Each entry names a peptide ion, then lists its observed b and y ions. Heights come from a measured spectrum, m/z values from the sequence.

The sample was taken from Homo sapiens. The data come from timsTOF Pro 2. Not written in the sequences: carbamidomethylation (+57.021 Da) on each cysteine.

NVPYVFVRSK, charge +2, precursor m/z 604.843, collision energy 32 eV
```text
489.314(69.2) (y4)
636.383(52.1) (y5)
735.451(100.0) (y6)
898.515(35.6) (y7)
995.567(90.4) (y8)
```

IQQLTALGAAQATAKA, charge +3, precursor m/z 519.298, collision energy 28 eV
```text
295.169(53.7) (y6++)
330.687(58.1) (y7++)
366.206(3.4) (y8++)
370.208(37.9) (b3)
390.235(33.2) (y4)
451.259(39.9) (y10++)
461.272(23.8) (y5)
483.293(34.9) (b4)
584.340(9.1) (b5)
589.330(26.5) (y6)
655.377(20.5) (b6)
660.367(86.6) (y7)
731.405(21.8) (y8)
768.461(10.1) (b7)
788.426(100.0) (y9)
825.483(25.8) (b8)
896.520(20.1) (b9)
901.510(39.3) (y10)
972.547(10.4) (y11)
1073.595(14.4) (y12)
```

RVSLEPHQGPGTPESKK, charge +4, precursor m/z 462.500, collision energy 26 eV
```text
256.177(34.3) (b2)
294.671(81.9) (y5++)
343.209(65.7) (b3)
362.240(49.0) (y3)
410.227(67.1) (b7++)
491.282(26.5) (y4)
502.767(37.7) (b9++)
551.294(47.6) (b10++)
579.804(100.0) (b11++)
585.336(43.1) (b5)
588.335(86.8) (y5)
630.328(76.5) (b12++)
682.388(42.7) (b6)
696.349(57.4) (y13++)
746.404(48.5) (y7)
819.447(50.5) (b7)
900.479(39.7) (y9)
947.506(33.8) (b8)
1004.527(29.4) (b9)
```